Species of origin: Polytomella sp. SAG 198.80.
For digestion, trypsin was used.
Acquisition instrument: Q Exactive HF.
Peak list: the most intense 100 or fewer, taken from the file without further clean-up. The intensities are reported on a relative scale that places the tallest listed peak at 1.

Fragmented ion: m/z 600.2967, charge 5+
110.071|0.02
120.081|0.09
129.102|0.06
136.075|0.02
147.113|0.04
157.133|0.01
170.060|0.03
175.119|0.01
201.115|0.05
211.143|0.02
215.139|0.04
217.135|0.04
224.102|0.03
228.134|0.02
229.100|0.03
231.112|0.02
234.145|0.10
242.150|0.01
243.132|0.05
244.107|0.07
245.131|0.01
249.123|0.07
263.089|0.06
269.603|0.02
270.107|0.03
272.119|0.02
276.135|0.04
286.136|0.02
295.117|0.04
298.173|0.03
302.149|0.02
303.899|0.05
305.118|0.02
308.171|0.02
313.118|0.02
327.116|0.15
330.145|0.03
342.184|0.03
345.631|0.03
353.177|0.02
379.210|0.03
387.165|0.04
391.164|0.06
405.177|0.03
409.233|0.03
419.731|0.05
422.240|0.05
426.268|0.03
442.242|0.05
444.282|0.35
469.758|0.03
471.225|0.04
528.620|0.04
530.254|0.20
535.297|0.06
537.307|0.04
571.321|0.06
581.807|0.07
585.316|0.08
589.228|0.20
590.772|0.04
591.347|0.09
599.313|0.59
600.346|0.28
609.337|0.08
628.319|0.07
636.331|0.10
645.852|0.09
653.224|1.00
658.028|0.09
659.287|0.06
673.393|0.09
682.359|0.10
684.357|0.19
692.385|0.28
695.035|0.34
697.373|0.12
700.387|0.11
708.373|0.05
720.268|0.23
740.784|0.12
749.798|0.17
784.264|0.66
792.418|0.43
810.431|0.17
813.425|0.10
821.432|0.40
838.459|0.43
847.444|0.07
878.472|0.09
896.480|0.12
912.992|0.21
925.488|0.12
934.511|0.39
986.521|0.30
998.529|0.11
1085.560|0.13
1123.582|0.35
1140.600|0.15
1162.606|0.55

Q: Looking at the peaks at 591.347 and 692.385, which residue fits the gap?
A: The two peaks differ by 101.038; this matches threonine (T), residue mass 101.048.

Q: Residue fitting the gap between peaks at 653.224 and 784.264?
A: The interval measures 131.040 and matches methionine (M), residue mass 131.040.

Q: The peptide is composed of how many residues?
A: 26 residues long.

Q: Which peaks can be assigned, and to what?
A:
  110.071 H immonium
  120.081 F immonium
  129.102 y1-H2O
  147.113 y1
  211.143 internal-PL
  215.139 internal-LE-CO
  217.135 internal-ML-CO
  229.100 internal-PM
  231.112 internal-TF-H2O
  234.145 y2
  242.150 internal-AGL
  243.132 internal-LE
  245.131 internal-ML
  249.123 internal-TF
  269.603 b4++
  276.135 internal-FAG
  298.173 internal-PLS
  308.171 internal-GLH
  327.116 b5++
  342.184 internal-PMI
  391.164 b3
  405.177 internal-EFAG
  426.268 y4-H2O
  444.282 y4
  471.225 internal-PMIE
  528.620 y14+++
  581.807 y10++
  585.316 y16+++
  589.228 b5-CH4SO
  591.347 y5
  645.852 y11++
  653.224 b5
  658.028 y18+++
  692.385 y6
  720.268 b6-CH4SO
  784.264 b6
  792.418 y14++
  821.432 y7
  912.992 y17++
  934.511 y8
  986.521 y18++
  1162.606 y10

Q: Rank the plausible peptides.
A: {"KDM(ox)M(ox)DMLEFAGLHGVKPMIETFPLSK": "98%"}

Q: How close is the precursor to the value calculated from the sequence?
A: The calculated value is m/z 600.2977, and the resulting error is -1.6 ppm.

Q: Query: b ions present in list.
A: b3, b4, b5 and b6.

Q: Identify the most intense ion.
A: The peak at m/z 653.224 is b5: the first 5 residues (KDMMD), charge 1+.